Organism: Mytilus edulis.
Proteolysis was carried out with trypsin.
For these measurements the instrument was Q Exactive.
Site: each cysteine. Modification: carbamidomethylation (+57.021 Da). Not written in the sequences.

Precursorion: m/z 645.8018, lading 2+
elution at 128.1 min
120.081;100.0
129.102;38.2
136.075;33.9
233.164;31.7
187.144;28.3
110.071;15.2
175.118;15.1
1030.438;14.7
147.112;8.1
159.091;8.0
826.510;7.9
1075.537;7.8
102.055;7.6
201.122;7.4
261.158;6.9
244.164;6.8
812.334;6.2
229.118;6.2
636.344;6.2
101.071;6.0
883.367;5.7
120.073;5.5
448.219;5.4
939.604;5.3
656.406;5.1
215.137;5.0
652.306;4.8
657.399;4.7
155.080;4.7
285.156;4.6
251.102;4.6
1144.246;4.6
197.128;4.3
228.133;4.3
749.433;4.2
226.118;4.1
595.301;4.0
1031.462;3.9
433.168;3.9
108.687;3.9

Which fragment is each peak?
147.112: y1 +K
448.219: y3 +WD
652.306: y5 +GF
812.334: y6 +C
883.367: y7 +A
1030.438: y8 +F
261.158: b2 +FL
129.102: y1-H2O
233.164: a2
120.081: immonium F
159.091: immonium W

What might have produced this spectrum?
FLFACGFWDK
Conf.: secure, 99%

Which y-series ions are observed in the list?
y1, y3, y5, y6, y7 and y8.

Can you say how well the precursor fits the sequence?
The deviation from the calculated m/z of 645.8024 is -1.0 ppm.

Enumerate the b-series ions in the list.
b2.

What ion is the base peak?
Ion immonium F is the peak at m/z 120.081: the immonium ion of phenylalanine.